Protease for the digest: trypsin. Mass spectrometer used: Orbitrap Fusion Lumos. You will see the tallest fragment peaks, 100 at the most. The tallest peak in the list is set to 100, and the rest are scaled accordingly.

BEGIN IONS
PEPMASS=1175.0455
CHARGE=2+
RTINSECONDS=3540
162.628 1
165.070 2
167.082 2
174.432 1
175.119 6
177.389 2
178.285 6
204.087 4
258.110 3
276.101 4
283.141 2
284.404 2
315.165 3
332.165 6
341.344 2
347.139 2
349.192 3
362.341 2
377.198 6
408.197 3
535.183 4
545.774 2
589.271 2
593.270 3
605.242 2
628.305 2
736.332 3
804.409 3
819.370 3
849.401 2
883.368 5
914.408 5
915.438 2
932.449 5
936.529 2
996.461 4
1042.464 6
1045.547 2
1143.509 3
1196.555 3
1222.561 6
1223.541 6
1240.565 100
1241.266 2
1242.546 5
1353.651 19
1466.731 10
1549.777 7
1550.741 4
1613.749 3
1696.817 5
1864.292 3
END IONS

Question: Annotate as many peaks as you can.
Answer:
- y1, 175.119
- y3, 377.198
- y5, 593.270
- y8, 914.408
- y10, 1042.464
- y11, 1143.509
- y12, 1240.565
- y13, 1353.651
- y14, 1466.731
- y15, 1613.749
- b3, 332.165
- b5, 589.271
- b6, 736.332
- b7, 883.368
- b8, 996.461
- y12-H2O, 1222.561
- y12-NH3, 1223.541
- y15-CH4SO, 1549.777
- b7-CH4SO, 819.370
- b9-CH4SO, 1045.547
- int. QE, 258.110
- int. M(+15.99)Q, 276.101
- int. AM(+15.99)Q, 347.139
- int. FM(+15.99)L, 408.197

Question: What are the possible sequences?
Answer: LAM(+15.99)QEFM(+15.99)LLPTGASSFSEAMR
Reliability: 0.90

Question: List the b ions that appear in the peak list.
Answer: b3, b5, b6, b7 and b8.

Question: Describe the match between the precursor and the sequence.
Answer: The computed m/z is 1175.0498; the error is therefore -3.7 ppm.

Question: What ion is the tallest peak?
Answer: m/z 1240.565 = y12; the last 12 residues (PTGASSFSEAMR), charge 1+.